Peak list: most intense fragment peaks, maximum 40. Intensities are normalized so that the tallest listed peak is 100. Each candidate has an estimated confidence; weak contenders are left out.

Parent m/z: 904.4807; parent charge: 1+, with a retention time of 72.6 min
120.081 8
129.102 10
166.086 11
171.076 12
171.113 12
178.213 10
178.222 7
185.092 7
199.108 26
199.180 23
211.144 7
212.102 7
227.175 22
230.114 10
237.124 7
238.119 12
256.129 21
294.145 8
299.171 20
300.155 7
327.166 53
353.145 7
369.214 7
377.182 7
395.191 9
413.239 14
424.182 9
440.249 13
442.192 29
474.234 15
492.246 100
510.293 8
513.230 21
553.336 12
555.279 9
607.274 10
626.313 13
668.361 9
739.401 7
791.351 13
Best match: LLADPTGAF
Confidence in the match: high
Also possible: none found
Modifications: none
Monoisotopic mass: 903.4702 Da
Precursor error: +3.6 ppm
Matched intensity: 66%
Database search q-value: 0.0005
From protein: Peroxiredoxin-5, mitochondrial (PRDX5, P30044)
Explained peaks: 166.09 (y1+), 237.12 (y2+), 294.15 (y3+), 395.19 (y4+), 492.25 (y5+), 607.27 (y6+), 227.18 (b2+), 413.24 (b4+), 510.29 (b5+), 668.36 (b7+), 739.40 (b8+), 377.18 (y4-H2O+), 474.23 (y5-H2O+), 199.18 (a2+), 171.11 (internal PT-CO), 199.11 (internal PT), 212.10 (internal TGA-H2O), 230.11 (internal TGA), 238.12 (internal PTG-H2O), 256.13 (internal PTG), 300.16 (internal LAD), 327.17 (internal PTGA), 120.08 (imm. F)

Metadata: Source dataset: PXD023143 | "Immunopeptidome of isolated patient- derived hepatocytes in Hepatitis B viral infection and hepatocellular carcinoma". Source species: Homo sapiens. Sample conditions: extract: HLA-I bound peptides (immunoprecipitation). The peptides went into the measurement without being digested by a protease. Recorded with HCD fragmentation (instrument: Orbitrap Fusion Lumos).